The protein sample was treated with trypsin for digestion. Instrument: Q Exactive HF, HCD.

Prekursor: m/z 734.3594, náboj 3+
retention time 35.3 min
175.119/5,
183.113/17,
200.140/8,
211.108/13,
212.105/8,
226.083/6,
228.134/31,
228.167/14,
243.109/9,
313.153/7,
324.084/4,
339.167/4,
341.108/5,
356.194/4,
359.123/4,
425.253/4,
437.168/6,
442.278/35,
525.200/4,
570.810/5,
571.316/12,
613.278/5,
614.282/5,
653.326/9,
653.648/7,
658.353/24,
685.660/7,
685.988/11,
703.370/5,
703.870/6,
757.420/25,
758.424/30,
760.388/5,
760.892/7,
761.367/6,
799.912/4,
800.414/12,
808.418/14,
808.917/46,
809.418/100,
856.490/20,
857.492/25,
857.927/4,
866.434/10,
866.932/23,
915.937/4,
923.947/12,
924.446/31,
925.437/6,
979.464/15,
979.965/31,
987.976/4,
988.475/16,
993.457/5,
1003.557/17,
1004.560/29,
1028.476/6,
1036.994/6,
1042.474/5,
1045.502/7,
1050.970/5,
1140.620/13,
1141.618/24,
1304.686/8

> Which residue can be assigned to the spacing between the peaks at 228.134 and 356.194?
The gap amounts to 128.060; the matching residue is glutamine (Q) at residue mass 128.059.

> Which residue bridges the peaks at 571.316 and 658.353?
For a gap of 87.037, the match is serine (S), with residue mass 87.032.

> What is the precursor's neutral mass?
The expression (m/z − 1.00728) × 3 evaluates to 2200.056 Da.

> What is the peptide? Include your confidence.
LNQDDPNTYHFVVSEPLGR, 99%

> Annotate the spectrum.
175.119 = y1+, 200.140 = a2+, 211.108 = b2-NH3+, 228.134 = b2+, 313.153 = int PNT, 339.167 = b3-NH3+, 356.194 = b3+, 359.123 = int QDD, 425.253 = y4-NH3+, 442.278 = y4+, 570.810 = y10++, 571.316 = y5+, 613.278 = int PNTYH, 658.353 = y6+, 757.420 = y7+, 808.418 = y14++, 856.490 = y8+, 1003.557 = y9+, 1140.620 = y10+